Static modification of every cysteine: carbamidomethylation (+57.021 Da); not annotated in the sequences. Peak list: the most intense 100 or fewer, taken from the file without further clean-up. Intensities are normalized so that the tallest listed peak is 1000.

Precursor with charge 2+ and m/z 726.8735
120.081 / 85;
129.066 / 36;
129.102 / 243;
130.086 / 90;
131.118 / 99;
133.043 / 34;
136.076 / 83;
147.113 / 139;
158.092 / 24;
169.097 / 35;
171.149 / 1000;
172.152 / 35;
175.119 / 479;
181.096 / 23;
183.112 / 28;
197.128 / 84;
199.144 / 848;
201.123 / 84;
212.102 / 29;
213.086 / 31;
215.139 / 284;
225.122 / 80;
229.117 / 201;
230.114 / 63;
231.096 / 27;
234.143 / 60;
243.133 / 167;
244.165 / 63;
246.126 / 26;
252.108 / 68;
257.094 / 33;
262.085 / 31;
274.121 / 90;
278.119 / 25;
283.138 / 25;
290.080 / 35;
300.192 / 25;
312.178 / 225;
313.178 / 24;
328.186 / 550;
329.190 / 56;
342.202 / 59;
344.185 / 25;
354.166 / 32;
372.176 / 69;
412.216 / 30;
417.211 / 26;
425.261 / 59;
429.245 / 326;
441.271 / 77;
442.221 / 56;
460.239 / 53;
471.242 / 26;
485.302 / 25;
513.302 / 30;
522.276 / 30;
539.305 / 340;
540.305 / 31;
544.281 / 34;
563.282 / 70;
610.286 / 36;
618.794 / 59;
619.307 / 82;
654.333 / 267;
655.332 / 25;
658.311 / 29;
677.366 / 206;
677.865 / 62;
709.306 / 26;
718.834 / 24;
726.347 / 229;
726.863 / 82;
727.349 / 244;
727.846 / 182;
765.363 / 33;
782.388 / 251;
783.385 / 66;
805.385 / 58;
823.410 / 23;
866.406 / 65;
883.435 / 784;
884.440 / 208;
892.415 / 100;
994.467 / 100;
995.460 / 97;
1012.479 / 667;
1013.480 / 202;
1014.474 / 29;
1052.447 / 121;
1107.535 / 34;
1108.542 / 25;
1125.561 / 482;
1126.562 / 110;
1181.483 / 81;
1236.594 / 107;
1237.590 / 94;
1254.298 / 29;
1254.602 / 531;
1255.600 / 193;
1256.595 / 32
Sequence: VVELETQDNIHR [near certain]
Modified residues: none
Calculated mass: 1451.7369 Da
Mass error: -3.0 ppm
Matched intensity: 71%
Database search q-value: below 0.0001
Protein match: Ecotropic viral integration site 5 like (Evi5l, H3BKQ3)
Protein positions: 594-605
Taxon: Mus musculus
Neutral mass: 1451.732 Da
Residues the ladder does not order: none
What each peak is: 171.149: a2+ | 199.144: b2+ | 883.435: y7+ | 1012.479: y8+ | 328.186: b3+ | 1254.602: y10+ | 1125.561: y9+ | 175.119: y1+ | 539.305: y4+ | 215.139: internal-EL-CO | 654.333: y5+ | 782.388: y6+ | 312.178: y2+ | 884.440: y7+ M+1 | 1013.480: y8+ M+1 | 229.117: internal-VE | 1255.600: y10+ M+1 | 243.133: internal-EL | 1126.562: y9+ M+1 | 1236.594: y10-H2O+ | 994.467: y8-H2O+ | 1237.590: y10-H2O+ M+1 | 201.123: internal-VE-CO | 225.122: internal-EL-H2O | 441.271: b4+ | 563.282: y9++ | 372.176: internal-ELE | 783.385: y6+ M+1 | 866.406: y7-NH3+ | 230.114: internal-TQ | 342.202: internal-VEL | 618.794: y10-H2O++ | 425.261: y3+ | 442.221: y7++ | 329.190: b3+ M+1 | 172.152: a2+ M+1 | 765.363: y6-NH3+ | 354.166: internal-ELE-H2O | 1256.595: y10+ M+2 | 540.305: y4+ M+1 | 213.086: internal-ET-H2O | 522.276: y4-NH3+ | 212.102: internal-TQ-H2O | 231.096: internal-ET | 471.242: internal-VELE | 300.192: a3+ | 655.332: y5+ M+1 | 158.092: y1-NH3+ | 313.178: y2+ M+1

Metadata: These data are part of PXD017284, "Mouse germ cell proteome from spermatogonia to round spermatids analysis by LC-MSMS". The sample was obtained from Mus musculus. Sample details: material: male germ cells; time: round spermatids; fraction: fraction 1. The proteins had been digested by trypsin. Acquisition: HCD on Q Exactive HF.